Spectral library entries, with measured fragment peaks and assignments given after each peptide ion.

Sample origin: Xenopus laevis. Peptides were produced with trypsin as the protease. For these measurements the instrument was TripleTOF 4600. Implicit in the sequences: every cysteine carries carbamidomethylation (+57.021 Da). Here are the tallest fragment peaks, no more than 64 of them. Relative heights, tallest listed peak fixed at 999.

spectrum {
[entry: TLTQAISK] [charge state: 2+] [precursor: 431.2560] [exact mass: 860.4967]
mass/charge,Height,assignment
212.104,24,internal TQ-H2O
215.139,138,b2
230.117,55,internal TQ
234.143,48,y2
301.150,52,
316.131,19,
324.193,19,y6^2+
347.206,29,
386.247,29,
396.207,24,
414.229,52,
418.265,98,y4
436.237,14,
529.306,43,y5-NH3
546.331,79,y5
583.312,24,
629.362,45,y6-H2O
647.378,999,y6
657.359,29,
660.302,16,
698.362,11,b7-NH3
713.291,14,
739.334,16,
743.461,24,
760.469,50,y7
799.478,24,
825.447,27,
843.501,403,
}
Reliability: confident, 99%

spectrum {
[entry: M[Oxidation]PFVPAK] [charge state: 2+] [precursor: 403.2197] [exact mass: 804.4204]
mass/charge,Height,assignment
210.024,52,
218.152,44,y2
244.160,55,
245.113,131,
255.111,122,
283.111,168,
284.104,19,
315.201,340,y3
341.194,46,
357.186,48,
392.165,44,b3
394.200,44,
414.276,136,y4
427.233,79,b4-CH4SO
488.285,72,
543.287,29,
548.313,29,
561.344,44,y5
567.335,26,
573.369,26,
595.337,122,
597.334,29,
600.342,166,
631.344,17,
641.312,26,b6-H2O
649.351,18,
656.325,29,
658.389,227,y6
708.366,17,
741.434,375,
770.427,44,
788.414,135,
805.437,999,precursor
}
Reliability: confident, 99%

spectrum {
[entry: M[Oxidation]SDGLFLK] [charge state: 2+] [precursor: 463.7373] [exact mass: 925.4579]
mass/charge,Height,assignment
207.083,154,a2
210.026,999,
235.057,154,
242.077,296,
260.202,244,y2
261.183,219,
355.157,192,
365.168,155,
383.181,181,
407.265,282,y3
411.155,154,
459.279,168,
520.355,154,y4
551.269,154,
577.372,371,y5
586.313,154,
591.291,243,
646.382,141,
692.393,487,y6
702.428,102,
704.386,102,
752.367,102,
761.433,333,y7-H2O
779.430,243,y7
789.417,295,
862.491,771,
909.482,501,
1430.770,121,
}
Reliability: confident, 99%